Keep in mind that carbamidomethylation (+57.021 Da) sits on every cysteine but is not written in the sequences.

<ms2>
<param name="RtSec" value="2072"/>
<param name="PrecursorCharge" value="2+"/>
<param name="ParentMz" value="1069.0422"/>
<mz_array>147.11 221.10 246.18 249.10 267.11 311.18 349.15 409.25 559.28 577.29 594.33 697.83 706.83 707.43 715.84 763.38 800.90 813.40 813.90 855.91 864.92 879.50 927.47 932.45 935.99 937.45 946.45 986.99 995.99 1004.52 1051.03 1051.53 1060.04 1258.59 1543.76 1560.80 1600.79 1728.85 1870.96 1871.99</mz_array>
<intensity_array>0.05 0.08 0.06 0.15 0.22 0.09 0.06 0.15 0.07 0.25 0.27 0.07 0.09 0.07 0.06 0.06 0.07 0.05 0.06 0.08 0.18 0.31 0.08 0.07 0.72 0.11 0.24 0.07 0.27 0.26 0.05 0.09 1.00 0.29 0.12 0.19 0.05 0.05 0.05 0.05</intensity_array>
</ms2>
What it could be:
- EHPGRPPSSPTDATIGQYVK | very strong
Modified residues: none
Chemical formula: C93H145N27O31
Calculated mass: 2136.0600 Da
Mass error: +4.6 ppm
Explained intensity: 91%
Cleavages seen: 10 of 19
From protein: KN motif and ankyrin repeat domain-containing protein 4 (KANK4, Q5T7N3)
Residues: 546-565
Ions assigned: 147.11 (y1), 246.18 (y2), 249.10 (b2-18), 267.11 (b2), 311.18 (internal PGR), 349.15 (internal GQY), 409.25 (y3), 559.28 (b5-18), 577.29 (b5), 594.33 (y5), 706.83 (b14-18^2), 715.84 (b14^2), 763.38 (b15-18^2), 800.90 (b16^2), 855.91 (b17-18^2), 864.92 (b17^2), 879.50 (y8), 927.47 (y18-17^2), 935.99 (y18^2), 937.45 (b18-18^2), 946.45 (b18^2), 986.99 (b19-18^2), 995.99 (b19^2), 1004.52 (y19^2), 1060.04 (precursor-18^2), 1258.59 (b12), 1543.76 (b15), 1560.80 (y15), 1600.79 (b16), 1728.85 (b17), 1870.96 (y18)

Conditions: Sample from Homo sapiens. Protein cleavage by trypsin. Frag. method: HCD.